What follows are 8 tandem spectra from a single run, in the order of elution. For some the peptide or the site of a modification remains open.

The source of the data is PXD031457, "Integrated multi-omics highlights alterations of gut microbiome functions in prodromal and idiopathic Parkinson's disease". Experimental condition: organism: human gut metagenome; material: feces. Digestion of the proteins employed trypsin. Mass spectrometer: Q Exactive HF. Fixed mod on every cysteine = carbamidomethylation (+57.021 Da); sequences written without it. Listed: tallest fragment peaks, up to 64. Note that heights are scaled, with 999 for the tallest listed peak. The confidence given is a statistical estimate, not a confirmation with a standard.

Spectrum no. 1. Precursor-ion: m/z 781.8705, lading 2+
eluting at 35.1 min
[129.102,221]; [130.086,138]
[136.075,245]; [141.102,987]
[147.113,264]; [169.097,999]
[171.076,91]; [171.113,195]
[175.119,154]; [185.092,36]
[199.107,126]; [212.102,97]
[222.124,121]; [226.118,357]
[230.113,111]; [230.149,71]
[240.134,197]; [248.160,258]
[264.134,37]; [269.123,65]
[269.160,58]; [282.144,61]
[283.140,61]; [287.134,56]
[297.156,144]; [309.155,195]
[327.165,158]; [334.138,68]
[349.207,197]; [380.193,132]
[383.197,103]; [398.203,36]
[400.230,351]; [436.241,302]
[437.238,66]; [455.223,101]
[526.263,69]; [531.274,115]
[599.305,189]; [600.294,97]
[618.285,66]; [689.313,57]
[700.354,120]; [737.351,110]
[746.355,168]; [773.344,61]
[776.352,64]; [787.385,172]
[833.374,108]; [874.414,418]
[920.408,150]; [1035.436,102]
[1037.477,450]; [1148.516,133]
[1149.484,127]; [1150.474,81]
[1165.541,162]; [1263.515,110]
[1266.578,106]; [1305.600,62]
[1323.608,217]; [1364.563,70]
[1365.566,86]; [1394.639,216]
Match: not identified

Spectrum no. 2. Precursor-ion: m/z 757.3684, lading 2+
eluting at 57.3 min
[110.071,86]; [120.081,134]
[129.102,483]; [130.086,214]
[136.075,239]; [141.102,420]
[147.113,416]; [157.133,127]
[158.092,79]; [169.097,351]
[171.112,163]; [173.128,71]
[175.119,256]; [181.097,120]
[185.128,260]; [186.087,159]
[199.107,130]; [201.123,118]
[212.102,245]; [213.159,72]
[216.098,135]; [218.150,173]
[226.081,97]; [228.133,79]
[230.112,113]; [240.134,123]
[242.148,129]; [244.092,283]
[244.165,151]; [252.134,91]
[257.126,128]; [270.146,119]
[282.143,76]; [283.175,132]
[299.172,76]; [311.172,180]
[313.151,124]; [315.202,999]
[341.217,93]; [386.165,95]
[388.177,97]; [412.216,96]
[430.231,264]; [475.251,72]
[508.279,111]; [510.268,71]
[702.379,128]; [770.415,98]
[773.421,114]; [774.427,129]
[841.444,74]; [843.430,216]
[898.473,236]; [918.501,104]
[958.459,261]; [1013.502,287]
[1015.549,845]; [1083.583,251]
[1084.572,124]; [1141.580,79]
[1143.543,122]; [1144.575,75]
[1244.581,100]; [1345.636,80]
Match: unknown

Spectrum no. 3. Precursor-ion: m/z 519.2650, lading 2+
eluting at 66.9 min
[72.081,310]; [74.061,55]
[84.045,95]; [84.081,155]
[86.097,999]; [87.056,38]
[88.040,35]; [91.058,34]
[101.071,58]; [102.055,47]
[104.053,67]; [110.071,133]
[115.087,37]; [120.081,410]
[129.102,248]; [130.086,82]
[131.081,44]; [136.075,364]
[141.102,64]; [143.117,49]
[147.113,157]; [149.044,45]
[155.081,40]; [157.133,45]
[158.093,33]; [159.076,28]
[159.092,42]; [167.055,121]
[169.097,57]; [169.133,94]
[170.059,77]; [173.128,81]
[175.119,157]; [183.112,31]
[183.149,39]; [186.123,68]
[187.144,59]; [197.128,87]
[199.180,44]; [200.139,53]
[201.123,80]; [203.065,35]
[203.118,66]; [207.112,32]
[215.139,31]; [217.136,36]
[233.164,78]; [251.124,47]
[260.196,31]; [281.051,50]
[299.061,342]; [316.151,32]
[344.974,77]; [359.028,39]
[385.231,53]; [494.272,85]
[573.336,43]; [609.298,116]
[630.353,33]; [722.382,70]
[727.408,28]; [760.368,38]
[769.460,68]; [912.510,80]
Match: no reliable match

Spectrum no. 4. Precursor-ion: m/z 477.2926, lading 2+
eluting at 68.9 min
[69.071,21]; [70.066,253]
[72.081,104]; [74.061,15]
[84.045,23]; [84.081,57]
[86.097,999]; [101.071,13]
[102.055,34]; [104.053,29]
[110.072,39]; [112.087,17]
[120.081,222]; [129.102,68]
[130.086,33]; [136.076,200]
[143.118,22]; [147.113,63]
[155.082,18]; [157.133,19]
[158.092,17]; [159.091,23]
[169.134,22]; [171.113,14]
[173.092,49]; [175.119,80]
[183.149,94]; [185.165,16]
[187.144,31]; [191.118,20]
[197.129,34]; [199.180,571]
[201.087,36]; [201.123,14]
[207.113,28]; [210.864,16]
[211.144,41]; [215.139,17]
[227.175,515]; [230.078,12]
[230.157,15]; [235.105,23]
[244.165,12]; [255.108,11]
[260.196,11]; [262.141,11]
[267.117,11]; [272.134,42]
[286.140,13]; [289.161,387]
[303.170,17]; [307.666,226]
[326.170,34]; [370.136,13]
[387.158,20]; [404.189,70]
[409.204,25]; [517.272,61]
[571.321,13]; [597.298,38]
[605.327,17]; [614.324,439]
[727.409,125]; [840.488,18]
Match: LLLPLDNR - 98%
Backbone bonds with an ion: 7 of 7
Peak identities: y1 175.12, y2 289.16, y3 404.19, y4 517.27, y5 614.32, y5^2 307.67, y6 727.41, y7 840.49, b2 227.18, y1-17 158.09, y2-17 272.13, y3-17 387.16, y5-17 597.30, a2 199.18, internal LP-28 183.15, internal LP 211.14, internal DN 230.08, internal PLD 326.17, immonium P 70.07, immonium L/I 86.10, immonium R-17 112.09

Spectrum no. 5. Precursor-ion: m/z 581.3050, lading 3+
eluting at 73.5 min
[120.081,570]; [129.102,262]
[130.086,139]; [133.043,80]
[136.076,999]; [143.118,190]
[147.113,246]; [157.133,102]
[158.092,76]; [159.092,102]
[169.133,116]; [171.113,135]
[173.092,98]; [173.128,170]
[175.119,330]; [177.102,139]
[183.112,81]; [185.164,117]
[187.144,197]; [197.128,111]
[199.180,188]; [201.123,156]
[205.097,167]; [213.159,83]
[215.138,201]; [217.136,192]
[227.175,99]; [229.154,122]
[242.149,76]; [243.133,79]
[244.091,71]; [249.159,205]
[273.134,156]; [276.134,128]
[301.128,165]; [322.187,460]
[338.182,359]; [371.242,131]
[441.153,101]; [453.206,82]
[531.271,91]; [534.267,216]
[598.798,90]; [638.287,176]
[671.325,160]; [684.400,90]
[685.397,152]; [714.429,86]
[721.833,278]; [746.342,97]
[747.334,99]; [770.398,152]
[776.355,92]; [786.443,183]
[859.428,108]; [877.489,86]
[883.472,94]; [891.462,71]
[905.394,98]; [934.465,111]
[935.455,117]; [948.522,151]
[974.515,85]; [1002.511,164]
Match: HYVTTSGLIVHPDFR - 95%
Backbone bonds with an ion: 8 of 14
Peak identities: y1 175.12, y2 322.19, y4 534.27, y5 671.33, y6 770.40, y7 883.47, b2 301.13, b7 746.34, b8 859.43, y1-17 158.09, a2 273.13, immonium F 120.08, immonium Y 136.08

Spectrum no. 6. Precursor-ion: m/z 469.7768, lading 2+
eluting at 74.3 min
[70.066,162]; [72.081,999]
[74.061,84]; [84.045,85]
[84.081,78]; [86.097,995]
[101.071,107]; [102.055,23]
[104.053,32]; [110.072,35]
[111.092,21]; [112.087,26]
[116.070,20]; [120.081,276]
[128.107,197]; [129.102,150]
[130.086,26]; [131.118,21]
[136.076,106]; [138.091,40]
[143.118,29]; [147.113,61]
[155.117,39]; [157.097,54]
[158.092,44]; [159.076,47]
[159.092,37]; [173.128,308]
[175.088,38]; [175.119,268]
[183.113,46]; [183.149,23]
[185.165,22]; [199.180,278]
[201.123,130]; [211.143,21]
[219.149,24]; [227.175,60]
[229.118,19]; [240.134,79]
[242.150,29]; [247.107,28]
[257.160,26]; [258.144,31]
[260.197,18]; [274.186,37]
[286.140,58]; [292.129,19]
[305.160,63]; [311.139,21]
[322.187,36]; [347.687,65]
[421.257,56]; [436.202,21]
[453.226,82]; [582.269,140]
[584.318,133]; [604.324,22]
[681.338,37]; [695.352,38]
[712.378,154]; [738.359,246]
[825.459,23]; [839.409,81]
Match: LLQYFVR - 95%
Backbone bonds with an ion: 6 of 6
Peak identities: y1 175.12, y2 274.19, y3 421.26, y4 584.32, y5 712.38, y6 825.46, b2 227.18, y1-17 158.09, y2-17 257.16, y5-17 695.35, a2 199.18, internal LQ 242.15, internal QY 292.13, internal YF 311.14, immonium V 72.08, immonium Q-17 84.05, immonium L/I 86.10, immonium Q 101.07, immonium R-17 112.09, immonium F 120.08, immonium Y 136.08

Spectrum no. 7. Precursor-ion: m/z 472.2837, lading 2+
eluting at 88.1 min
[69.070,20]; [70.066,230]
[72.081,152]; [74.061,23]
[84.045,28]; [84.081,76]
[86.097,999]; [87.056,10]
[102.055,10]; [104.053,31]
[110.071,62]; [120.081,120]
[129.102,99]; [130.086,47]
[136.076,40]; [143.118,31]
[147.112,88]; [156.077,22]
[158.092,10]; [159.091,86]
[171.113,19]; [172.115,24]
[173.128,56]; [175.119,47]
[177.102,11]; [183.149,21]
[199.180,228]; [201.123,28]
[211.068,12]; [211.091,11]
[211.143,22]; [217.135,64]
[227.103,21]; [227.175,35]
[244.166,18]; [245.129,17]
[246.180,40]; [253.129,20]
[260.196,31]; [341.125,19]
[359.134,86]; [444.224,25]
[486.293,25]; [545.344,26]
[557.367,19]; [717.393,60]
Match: LIGDWLVK - 50%
Peak identities: y1 147.11, y2 246.18, y4 545.34, y6 717.39, b2 227.18, y1-18 129.10, y1-17 130.09, a2 199.18, internal IG-28 143.12, internal IG 171.11, internal GDW 359.13, immonium V 72.08, immonium K-17 84.08, immonium L/I 86.10, immonium W 159.09

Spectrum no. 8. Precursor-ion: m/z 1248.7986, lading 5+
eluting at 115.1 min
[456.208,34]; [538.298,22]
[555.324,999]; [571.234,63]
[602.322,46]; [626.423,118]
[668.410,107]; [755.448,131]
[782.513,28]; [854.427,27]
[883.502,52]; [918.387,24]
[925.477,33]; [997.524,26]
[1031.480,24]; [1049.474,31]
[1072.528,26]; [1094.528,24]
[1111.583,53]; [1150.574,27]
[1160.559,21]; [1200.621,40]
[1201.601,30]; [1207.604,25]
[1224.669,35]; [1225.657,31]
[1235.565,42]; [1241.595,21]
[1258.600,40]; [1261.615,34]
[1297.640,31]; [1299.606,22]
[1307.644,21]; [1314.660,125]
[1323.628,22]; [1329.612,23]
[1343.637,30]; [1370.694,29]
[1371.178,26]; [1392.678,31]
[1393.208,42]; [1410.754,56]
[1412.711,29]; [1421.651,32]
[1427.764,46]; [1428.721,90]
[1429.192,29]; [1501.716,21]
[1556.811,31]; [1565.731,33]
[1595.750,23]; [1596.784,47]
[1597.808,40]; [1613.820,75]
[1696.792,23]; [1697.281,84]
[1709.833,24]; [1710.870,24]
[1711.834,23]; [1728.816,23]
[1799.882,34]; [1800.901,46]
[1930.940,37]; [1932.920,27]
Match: none found